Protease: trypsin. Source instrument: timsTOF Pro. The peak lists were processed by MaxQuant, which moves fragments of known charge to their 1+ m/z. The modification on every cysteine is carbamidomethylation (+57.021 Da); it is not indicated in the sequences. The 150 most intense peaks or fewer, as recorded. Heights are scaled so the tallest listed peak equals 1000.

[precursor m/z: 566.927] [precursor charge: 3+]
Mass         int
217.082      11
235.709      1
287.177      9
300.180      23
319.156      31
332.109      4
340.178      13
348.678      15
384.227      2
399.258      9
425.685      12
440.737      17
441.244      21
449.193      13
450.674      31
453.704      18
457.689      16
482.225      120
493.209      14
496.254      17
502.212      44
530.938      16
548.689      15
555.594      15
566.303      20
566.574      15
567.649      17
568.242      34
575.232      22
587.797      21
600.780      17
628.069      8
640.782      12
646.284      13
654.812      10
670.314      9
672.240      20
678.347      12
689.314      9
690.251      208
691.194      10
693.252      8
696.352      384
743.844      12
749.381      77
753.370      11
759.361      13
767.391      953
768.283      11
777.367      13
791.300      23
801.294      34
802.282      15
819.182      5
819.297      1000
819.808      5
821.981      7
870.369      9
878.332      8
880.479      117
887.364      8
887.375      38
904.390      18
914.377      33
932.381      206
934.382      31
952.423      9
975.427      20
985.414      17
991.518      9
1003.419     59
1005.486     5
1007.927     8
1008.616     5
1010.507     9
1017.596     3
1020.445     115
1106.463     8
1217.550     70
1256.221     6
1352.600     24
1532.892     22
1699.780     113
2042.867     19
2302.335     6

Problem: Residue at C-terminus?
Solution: K = lysine.

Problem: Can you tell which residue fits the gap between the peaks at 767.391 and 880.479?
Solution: Observed 113.088, residue mass 113.084, matched to leucine or isoleucine (L/I).

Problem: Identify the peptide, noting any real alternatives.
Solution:
1. KDDTDDEIAK[hydroxyisobutyryl]YDGK	90%

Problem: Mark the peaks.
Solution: y3 (319.156); y4 (482.225); y5 (696.352); y5++ (348.678); y6 (767.391); y7 (880.479); y7++ (440.737); b5 (575.232); b6 (690.251); b7 (819.297); b8 (932.381); b9 (1003.419); b9++ (502.212); b10 (1217.550); y5-H2O (678.347); y6-H2O (749.381); y8-H2O (991.518); y8-H2O++ (496.254); b6-H2O (672.240); b7-H2O (801.294); b7-NH3 (802.282); b8-H2O (914.377); b8-H2O++ (457.689); b9-H2O (985.414); b9-H2O++ (493.209); a7 (791.300); a8 (904.390); a9 (975.427); int(DT) (217.082); int(DDT) (332.109); int(IAK[hydroxyisobutyryl]) (399.258)

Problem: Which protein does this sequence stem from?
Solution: Calnexin (Canx, P35564), residues 91 to 104.